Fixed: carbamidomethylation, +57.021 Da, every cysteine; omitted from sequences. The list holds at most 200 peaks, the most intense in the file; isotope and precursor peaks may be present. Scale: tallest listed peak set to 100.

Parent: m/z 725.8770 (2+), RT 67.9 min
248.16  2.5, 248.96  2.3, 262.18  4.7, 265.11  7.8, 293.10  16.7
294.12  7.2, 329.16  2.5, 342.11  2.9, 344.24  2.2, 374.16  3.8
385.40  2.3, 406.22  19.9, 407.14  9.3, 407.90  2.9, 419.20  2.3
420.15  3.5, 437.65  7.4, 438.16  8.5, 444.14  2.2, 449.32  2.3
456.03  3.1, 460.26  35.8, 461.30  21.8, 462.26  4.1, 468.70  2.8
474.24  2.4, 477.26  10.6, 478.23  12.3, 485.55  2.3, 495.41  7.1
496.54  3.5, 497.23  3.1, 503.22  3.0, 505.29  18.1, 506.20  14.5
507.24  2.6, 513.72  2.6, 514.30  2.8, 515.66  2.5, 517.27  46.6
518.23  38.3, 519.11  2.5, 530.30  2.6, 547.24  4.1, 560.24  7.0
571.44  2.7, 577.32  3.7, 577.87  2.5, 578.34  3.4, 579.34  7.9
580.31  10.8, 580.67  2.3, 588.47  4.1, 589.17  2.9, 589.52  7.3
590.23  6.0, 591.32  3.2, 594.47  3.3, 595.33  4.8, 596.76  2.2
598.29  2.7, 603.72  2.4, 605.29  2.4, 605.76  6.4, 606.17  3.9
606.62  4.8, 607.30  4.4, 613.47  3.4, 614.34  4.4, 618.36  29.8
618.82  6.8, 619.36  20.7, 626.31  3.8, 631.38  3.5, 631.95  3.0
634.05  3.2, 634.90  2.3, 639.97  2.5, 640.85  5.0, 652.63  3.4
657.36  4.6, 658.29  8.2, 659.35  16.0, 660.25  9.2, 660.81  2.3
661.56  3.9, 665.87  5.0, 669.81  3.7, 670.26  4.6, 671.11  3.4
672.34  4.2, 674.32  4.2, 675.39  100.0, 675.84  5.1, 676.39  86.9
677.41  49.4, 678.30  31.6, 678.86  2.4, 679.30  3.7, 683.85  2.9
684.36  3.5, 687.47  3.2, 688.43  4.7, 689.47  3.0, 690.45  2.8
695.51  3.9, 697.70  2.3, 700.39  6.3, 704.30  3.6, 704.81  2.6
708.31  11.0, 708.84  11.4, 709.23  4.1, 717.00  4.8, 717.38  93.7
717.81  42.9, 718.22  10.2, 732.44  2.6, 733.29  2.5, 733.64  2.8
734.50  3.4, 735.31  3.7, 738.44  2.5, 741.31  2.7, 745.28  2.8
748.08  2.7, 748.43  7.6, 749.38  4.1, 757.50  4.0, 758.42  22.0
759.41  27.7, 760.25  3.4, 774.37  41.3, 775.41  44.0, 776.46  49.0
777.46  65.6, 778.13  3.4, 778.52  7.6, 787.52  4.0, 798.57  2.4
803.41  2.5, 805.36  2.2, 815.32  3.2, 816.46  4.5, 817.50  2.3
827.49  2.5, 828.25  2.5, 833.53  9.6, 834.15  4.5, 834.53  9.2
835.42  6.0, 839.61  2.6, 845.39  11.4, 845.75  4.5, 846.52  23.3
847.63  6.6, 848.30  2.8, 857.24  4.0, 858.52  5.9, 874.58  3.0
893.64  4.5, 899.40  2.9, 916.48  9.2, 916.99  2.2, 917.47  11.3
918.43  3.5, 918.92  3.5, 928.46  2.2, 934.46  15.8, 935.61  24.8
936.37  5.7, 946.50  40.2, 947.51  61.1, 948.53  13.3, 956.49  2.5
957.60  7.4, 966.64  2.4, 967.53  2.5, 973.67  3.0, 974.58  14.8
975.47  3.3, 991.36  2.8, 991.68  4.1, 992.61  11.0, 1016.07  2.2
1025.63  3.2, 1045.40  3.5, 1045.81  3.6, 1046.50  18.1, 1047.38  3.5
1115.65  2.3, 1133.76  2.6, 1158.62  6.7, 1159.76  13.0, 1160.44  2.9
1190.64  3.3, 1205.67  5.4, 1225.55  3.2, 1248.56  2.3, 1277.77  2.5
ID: YELVTAVGTAPSSR
Probability: 98%
PTMs: none
Elemental formula: C63H103N17O22
Calculated monoisotopic mass: 1449.7464 Da
Bonds covered: 9 of 13
Neutral mass: 1449.739 Da
Residues whose order the peaks leave open: Y1-E2, A10-S12, S13-R14
Fragment matches: 262.18 y2 | 517.27 y5 | 618.36 y6 | 675.39 y7 | 774.37 y8 | 845.39 y9 | 946.50 y10 | 1158.62 y12 | 580.31 y12(2+) | 293.10 b2 | 406.22 b3 | 505.29 b4 | 776.46 b7 | 833.53 b8 | 934.46 b9 | 657.36 y7-18 | 658.29 y7-17 | 827.49 y9-18 | 928.46 y10-18 | 659.35 b6-18 | 758.42 b7-18 | 916.48 b9-18 | 265.11 a2 | 477.26 a4 | 717.81 parent-17(2+)

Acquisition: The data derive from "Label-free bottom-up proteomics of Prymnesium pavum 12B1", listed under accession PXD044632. The sample was prepared from Prymnesium parvum. Enzymatic digestion was performed using trypsin. MS2 spectra: CID, acquired on Orbitrap Fusion. Fragments were measured at unit resolution, so match them within 0.5 m/z.